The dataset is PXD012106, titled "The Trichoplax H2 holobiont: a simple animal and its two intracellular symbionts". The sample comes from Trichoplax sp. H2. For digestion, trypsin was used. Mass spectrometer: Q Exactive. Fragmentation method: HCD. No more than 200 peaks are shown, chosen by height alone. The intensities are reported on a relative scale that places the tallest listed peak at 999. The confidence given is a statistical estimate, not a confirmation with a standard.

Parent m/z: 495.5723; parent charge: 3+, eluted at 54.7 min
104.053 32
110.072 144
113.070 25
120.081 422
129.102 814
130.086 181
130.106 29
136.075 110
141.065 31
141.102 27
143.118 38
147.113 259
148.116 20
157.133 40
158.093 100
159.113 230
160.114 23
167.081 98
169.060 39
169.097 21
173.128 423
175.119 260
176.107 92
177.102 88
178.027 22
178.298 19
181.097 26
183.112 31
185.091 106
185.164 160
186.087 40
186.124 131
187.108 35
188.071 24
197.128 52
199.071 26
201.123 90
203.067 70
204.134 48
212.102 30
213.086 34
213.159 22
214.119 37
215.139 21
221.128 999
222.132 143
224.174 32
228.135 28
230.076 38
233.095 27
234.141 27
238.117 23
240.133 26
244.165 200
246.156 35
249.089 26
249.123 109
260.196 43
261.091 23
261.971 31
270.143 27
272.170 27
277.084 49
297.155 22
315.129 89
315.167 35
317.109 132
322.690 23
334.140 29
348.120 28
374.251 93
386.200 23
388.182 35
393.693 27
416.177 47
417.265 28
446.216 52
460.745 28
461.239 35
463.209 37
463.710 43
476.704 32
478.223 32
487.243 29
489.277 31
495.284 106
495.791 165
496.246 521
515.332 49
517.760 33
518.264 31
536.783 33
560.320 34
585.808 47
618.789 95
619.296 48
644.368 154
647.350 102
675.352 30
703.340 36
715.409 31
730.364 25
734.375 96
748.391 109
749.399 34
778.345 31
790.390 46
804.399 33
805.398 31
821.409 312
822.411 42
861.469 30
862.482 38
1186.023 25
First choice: TFSDNVSSSADKAR, 99%
Monoisotopic mass: 1483.6903 Da; Cleavages seen: 11 of 13; Protein: Cellular tumor antigen p53 (TRIADDRAFT_64021, B3RZS6); Location: 90-103
Assigned peaks:
175.12	y1 +R
246.16	y2 +A
374.25	y3 +K
489.28	y4 +D
560.32	y5 +A
647.35	y6 +S
734.38	y7 +S
821.41	y8 +S
460.75	y9²⁺ +V
517.76	y10²⁺ +N
618.79	y12²⁺ +SD
249.12	b2 +TF
158.09	y1-NH3
315.17	y6-H2O²⁺
221.13	a2
317.11	SDN internal
386.20	ADKA internal
388.18	NVSS internal
416.18	SDNV internal
120.08	immonium F
222.13	a2 M+1
518.26	y10²⁺ M+1
619.30	y12²⁺ M+1
822.41	y8 M+1